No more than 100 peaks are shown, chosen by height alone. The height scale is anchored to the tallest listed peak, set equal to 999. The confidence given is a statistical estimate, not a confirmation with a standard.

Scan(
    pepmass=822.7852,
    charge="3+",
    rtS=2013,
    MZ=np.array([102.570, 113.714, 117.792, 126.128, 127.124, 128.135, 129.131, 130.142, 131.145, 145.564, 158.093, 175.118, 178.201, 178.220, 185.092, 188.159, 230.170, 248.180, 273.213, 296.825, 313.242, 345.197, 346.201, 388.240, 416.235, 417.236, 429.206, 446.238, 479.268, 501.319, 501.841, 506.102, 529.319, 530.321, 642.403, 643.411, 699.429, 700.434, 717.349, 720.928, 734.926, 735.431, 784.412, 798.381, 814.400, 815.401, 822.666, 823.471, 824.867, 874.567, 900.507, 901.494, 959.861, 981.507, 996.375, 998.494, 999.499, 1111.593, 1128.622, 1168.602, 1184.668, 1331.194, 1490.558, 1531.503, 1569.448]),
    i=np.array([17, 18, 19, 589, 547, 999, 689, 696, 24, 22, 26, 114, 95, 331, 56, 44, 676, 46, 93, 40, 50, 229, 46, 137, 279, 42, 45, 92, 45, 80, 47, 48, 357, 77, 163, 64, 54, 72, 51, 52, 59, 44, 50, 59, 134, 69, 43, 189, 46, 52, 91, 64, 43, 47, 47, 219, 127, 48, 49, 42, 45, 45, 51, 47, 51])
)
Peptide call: (+229.16)-DALLGSNPNK(+229.16)PSPPSSPSSR, very high
PTMs: a TMT 6/10/11-plex tag on the N-terminus and a TMT 6/10/11-plex tag on K10 | Chemical formula: C100[13C]8H178N28[15N]2O35 | Monoisotopic mass: 2465.3280 Da | Error: +2.3 ppm | Backbone bonds with an ion: 12 of 19 | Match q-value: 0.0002 | Organism: Mus musculus | Measured neutral mass: 2465.334 Da | Stretches of unproven order: S6-N7, P8-N9, P11-S12, P14-S16, P17-S19
Peak labels:
126.128 → reporter ion
127.124 → reporter ion
128.135 → reporter ion
129.131 → reporter ion
130.142 → reporter ion
131.145 → reporter ion
158.093 → y1-17
175.118 → y1
185.092 → int(PS)
230.170 → intact tag
345.197 → b1
346.201 → b1 isotope
388.240 → a2
416.235 → b2
417.236 → b2 isotope
429.206 → y4-17
446.238 → y4
501.319 → a3
529.319 → b3
530.321 → b3 isotope
642.403 → b4
643.411 → b4 isotope
699.429 → b5
717.349 → y7
734.926 → b10^2+
735.431 → b10^2+ isotope
814.400 → y8
815.401 → y8 isotope
900.507 → b7
998.494 → y10
999.499 → y10 isotope
1111.593 → b9

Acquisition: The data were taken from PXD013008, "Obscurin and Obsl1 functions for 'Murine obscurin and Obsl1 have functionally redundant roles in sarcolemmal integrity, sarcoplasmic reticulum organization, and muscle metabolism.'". Sample origin: Mus musculus. Experimental condition: run type: fraction series; material: soleus muscle. Cleavage enzyme: trypsin. The mass spectrometer used was LTQ Orbitrap Elite, with HCD as the fragmentation method.